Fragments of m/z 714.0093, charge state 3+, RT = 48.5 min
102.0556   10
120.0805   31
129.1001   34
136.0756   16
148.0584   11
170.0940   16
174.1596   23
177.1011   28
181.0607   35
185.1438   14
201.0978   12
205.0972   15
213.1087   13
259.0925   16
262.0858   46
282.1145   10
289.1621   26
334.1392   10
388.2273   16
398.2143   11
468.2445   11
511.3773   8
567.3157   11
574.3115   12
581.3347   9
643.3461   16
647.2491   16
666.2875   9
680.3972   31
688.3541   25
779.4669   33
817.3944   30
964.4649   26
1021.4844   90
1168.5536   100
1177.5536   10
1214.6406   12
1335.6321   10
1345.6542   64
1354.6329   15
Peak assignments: y3 +HNK = 398.2143 | y9 = 1177.5536 | y11 +PA = 1345.6542 | b2 +GF = 205.0972 | b3 +E = 334.1392 | a2 = 177.1011 | E immonium = 102.0556 | F immonium = 120.0805 | Y immonium = 136.0756
Possible sequences:
* GFEAVAGYPADEFQFIHNK: 90%
Mods: none
Theoretical neutral mass: 2139.0062 Da
Backbone bonds with an ion: 5 of 18

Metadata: The protease here was trypsin.